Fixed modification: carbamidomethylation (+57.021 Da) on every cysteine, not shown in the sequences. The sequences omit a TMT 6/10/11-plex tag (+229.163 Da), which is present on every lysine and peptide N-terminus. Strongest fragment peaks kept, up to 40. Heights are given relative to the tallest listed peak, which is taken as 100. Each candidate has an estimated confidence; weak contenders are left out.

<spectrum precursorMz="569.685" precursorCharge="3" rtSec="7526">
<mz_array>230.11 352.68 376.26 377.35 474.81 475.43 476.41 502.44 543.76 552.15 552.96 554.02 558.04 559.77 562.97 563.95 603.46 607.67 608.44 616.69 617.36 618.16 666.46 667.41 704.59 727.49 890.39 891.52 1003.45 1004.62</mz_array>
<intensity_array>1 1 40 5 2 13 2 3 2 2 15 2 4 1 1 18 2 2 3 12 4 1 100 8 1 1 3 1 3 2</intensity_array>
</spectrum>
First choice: AVLDVYLTQVK
How sure: confident
Next best: nothing close
Modified residues: only the fixed ones
Chemical formula: C74[13C]8H137N15[15N]2O21
Theoretical neutral mass: 1706.0384 Da
Share of listed intensity explained: 86%
Bonds covered: 6 of 10
Order not shown by the fragments: A1-V5
Marked peaks:
376.26  y1
475.43  y2
727.49  b5
890.39  b6
1003.45  b7
502.44  b7 2+
552.96  b8 2+
616.69  b9 2+
666.46  b10 2+
563.95  prec-H2O 3+
377.35  y1 13C
476.41  y2 13C
891.52  b6 13C
1004.62  b7 13C

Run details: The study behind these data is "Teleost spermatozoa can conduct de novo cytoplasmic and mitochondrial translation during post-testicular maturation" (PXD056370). The sample derives from Sparus aurata. Enzyme used for proteolysis: trypsin. Fragmented by CID. Fragment tolerance: 0.5 m/z.